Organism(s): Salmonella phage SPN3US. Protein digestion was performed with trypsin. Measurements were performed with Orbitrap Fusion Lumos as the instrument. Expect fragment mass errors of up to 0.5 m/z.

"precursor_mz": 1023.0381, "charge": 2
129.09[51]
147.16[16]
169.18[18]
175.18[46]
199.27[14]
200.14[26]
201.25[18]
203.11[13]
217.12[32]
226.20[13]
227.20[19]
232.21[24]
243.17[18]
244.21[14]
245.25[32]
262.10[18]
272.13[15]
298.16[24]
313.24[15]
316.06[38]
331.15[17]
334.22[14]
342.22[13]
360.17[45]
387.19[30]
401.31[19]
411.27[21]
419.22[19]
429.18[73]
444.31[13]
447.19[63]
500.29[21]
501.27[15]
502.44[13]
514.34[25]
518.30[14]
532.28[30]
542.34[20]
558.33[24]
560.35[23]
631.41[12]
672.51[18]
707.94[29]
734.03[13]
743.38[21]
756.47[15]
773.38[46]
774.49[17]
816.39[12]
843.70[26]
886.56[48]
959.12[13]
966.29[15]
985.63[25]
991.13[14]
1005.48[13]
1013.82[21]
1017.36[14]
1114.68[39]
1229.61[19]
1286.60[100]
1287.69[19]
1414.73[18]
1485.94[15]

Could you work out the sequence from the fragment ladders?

The neutral mass of the precursor (m/z 1023.0381, 2+) is 2044.062 Da.

y ions read from the C-terminal end; the starting point is water plus a proton (19.018):
y1 175.18: +156.16 = R
y2 232.21: +57.03 = G
y3 331.15: +98.94 = V
y4 444.31: +113.16 = L/I
y? 558.33: +114.02 = perhaps N, or G + G
y? 672.51: +114.18 = N
y? 773.38: +100.87 = T
y? 886.56: +113.18 = L/I
y? 985.63: +99.07 = V
y? 1114.68: +129.05 = E
y? 1229.61: +114.93 = D
y? 1286.60: +56.99 = G
y? 1414.73: +128.13 = K/Q
y? 1485.94: +71.21 = A
Going from the last y ion to the whole peptide (MH+): 559.13 = unidentified residues

b series read N-terminus first; origin at a proton (1.007):
b2 245.25: +244.24 = a gap that could be D + E, or F + P, or L/I + M, or M(+15.99) + P
b3 360.17: +114.92 = D
b4 447.19: +87.02 = S
b5 560.35: +113.16 = L/I
b6 631.41: +71.06 = A
b8 816.39: +184.98 = a gap that could be A + N, or G + K/Q

From these steps alone: <gap 244.24>DSLA(K/Q)GDEVLTN<gap 114.02>LVGR. Read L as L or I.

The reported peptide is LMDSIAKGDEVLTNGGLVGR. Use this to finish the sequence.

LM weighs 244.125, for the gap of 244.24.
GG weighs 114.043, for the gap of 114.02.
The peptide's calculated mass is 2044.062 Da.

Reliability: confident, 99%
Peaks accounted for: y1 = 175.18, a2 = 217.12, b2-H2O = 227.20, y2 = 232.21, b2 = 245.25, y3-H2O = 313.24, y3 = 331.15, b3-H2O = 342.22, b3 = 360.17, a4 = 419.22, b4-H2O = 429.18, y4 = 444.31, b4 = 447.19, a5 = 532.28, b5-H2O = 542.34, y6 = 558.33, b5 = 560.35, b6 = 631.41, y7 = 672.51, y14++ = 707.94, y15++ = 743.38, y8-NH3 = 756.47, y8 = 773.38, y8 isotope = 774.49, b8 = 816.39, y17++ = 843.70, y9 = 886.56, y10 = 985.63, y11 = 1114.68, y12 = 1229.61, y13 = 1286.60, y13 isotope = 1287.69, y14 = 1414.73, y15 = 1485.94